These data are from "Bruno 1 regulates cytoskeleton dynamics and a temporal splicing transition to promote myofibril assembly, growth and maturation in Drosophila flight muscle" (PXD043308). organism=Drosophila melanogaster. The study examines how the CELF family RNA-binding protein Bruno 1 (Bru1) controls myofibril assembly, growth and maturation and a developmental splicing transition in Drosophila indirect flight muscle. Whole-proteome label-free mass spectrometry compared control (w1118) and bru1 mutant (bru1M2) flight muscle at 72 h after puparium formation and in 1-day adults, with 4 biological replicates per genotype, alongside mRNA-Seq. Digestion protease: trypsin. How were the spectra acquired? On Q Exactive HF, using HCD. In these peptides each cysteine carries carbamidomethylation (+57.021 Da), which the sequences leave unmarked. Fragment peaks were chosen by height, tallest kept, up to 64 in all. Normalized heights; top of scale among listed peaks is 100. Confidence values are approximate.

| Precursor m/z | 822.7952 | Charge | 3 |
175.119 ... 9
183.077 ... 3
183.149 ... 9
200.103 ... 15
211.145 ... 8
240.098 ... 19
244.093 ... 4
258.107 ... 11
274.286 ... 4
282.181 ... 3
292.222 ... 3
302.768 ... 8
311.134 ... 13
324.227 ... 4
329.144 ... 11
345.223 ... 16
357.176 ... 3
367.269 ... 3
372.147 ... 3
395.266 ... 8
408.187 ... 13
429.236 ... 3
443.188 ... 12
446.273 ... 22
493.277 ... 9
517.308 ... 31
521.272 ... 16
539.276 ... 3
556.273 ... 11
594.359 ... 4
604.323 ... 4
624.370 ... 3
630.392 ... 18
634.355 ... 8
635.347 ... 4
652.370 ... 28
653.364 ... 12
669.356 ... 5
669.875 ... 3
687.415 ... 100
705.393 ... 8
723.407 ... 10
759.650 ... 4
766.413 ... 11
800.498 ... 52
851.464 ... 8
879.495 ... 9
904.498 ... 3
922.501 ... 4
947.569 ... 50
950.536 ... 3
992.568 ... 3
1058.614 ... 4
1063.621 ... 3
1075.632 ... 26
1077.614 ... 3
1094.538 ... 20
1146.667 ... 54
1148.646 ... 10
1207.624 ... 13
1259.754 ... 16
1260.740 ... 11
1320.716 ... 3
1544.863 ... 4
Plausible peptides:
  EQAPLIAQAGDLIAQFLGLATGLR (0.99)
Share of listed intensity explained: 82%
Backbone bonds with an ion: 19 of 23
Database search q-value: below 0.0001
Measured neutral mass: 2465.364 Da
Labelled peaks: 175.12 [y1], 183.15 [int(PL-CO)], 200.10 [int(QA)], 211.15 [int(PL)], 240.10 [b2-H2O], 244.09 [int(AGD)], 258.11 [b2], 282.18 [int(APL)], 311.13 [b3-H2O], 324.23 [int(PLI)], 329.14 [b3], 345.22 [y3], 357.18 [int(AGDL)], 395.27 [int(APLI)], 408.19 [b4-H2O], 446.27 [y4], 517.31 [y5], 521.27 [b5-H2O], 539.28 [b5], 594.36 [int(PLIAQA)], 624.37 [a6], 630.39 [y6], 634.36 [b6-H2O], 635.35 [b6-NH3], 652.37 [b6], 687.42 [y7], 705.39 [b7-H2O], 723.41 [b7], 800.50 [y8], 851.46 [b8], 904.50 [b9-H2O], 922.50 [b9], 947.57 [y9], 1058.61 [y10-NH3], 1075.63 [y10], 1094.54 [b11], 1146.67 [y11], 1207.62 [b12], 1259.75 [y12], 1320.72 [b13], 1544.86 [y15]